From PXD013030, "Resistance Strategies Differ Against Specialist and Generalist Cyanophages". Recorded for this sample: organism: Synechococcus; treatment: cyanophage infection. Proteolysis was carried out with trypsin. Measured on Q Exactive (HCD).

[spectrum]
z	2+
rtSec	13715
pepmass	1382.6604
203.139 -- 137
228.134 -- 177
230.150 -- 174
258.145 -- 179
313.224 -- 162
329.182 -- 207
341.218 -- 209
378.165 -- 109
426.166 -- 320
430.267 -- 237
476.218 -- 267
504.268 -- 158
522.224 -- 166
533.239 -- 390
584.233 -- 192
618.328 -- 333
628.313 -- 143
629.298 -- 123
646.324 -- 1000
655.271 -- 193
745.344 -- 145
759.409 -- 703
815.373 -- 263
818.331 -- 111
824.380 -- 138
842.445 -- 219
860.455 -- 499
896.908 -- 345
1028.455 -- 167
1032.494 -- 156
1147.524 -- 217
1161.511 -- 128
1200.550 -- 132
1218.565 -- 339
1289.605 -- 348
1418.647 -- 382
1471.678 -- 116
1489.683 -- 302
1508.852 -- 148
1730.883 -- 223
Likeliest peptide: (cam)-TVAM(ox)GLLTGDDAAEAGTYFDYVVGALA, 75%
Interpreted peaks: b6 646.32, b7 759.41, b8 860.46, b5 533.24, b14 1418.65, b13 1289.61, b12 1218.57, a6 618.33, internal YFD 426.17, b15 1489.68, b4 476.22, y5 430.27, b8-H2O 842.45, b11 1147.52, internal VGAL 341.22, b3 329.18, b2 258.15, internal VGA 228.13, a2 230.15, b10 1032.49, b6-H2O 628.31, y2 203.14, b12-H2O 1200.55, b15-H2O 1471.68, internal DYV 378.17